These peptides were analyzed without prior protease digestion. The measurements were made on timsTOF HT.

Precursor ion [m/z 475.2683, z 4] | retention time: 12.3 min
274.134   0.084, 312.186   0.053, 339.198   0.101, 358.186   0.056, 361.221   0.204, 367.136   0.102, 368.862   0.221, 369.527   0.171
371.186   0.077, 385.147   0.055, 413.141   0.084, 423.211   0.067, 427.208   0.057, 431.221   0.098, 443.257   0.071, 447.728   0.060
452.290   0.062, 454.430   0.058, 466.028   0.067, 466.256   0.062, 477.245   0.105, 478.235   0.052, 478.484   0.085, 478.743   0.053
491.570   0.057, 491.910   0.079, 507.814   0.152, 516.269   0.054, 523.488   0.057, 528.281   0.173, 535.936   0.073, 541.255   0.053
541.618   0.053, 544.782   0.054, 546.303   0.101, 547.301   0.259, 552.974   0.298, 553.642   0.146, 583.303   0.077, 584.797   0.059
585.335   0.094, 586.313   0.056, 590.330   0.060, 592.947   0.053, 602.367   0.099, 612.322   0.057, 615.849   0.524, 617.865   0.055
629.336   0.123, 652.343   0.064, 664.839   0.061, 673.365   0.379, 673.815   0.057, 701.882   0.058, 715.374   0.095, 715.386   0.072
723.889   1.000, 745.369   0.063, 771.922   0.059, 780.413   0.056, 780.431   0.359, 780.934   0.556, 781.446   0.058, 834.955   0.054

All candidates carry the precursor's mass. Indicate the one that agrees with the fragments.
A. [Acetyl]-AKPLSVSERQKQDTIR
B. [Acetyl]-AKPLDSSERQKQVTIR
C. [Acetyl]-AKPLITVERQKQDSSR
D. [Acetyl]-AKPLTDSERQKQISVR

D - [Acetyl]-AKPLTDSERQKQISVR.

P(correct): 99%
Explained peaks: y12(2+) = 723.889; y13(2+) isotope = 780.934; y10(2+) = 615.849; y11(2+) = 673.365; y13(2+) = 780.431; y14(3+) = 552.974; y3 = 361.221; y8(2+) = 507.814; y5 = 602.367; y12-NH3(2+) = 715.374; y5-NH3 = 585.335; b4 = 452.290; y13-NH3(2+) = 771.922; b10(2+) = 584.797